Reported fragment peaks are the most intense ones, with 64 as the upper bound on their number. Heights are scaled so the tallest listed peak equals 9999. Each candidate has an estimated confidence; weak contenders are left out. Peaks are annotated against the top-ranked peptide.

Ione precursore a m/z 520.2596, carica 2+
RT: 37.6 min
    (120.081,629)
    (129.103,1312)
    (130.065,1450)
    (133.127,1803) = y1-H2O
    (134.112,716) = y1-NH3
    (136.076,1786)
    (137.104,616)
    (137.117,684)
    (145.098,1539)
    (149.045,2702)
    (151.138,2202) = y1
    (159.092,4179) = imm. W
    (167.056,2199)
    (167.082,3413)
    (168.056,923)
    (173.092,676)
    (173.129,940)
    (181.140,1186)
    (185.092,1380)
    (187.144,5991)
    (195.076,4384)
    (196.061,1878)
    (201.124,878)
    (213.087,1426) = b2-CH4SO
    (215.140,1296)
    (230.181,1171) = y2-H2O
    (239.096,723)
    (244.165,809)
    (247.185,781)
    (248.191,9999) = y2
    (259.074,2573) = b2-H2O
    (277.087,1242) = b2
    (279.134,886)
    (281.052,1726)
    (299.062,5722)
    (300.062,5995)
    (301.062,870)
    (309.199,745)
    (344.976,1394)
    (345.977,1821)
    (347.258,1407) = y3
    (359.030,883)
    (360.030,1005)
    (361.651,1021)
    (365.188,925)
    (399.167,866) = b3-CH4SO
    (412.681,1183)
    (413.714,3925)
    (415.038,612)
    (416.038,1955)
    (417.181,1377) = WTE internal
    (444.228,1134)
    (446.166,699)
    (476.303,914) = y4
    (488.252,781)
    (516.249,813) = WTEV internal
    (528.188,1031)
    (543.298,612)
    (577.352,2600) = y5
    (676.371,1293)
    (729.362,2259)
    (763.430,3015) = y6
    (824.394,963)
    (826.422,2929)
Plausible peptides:
  EM[Oxidation]WTEVPK[Label:2H(4)] [0.99]
Mods: oxidation on M2 and a SILAC label on K8 | Molecular formula: C46H66[2H]4N10O15S | Theoretical neutral mass: 1038.4994 Da | Backbone bonds with an ion: 6 of 7 | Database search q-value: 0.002 | Source protein: Small nuclear ribonucleoprotein Sm D2 (SNRPD2, P62316) | Residues: 72-79 | Protein's organism: Homo sapiens | Precursor neutral mass: 1038.505 Da

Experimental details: Source species: Homo sapiens. Sample details: strain: HAP1; material: cells; dose: 5 µM; time: 4 hours; extract: diGly (ubiquitin remnant) peptide enrichment. Protease for the digest: trypsin. Data were collected with HCD fragmentation on Q Exactive Plus.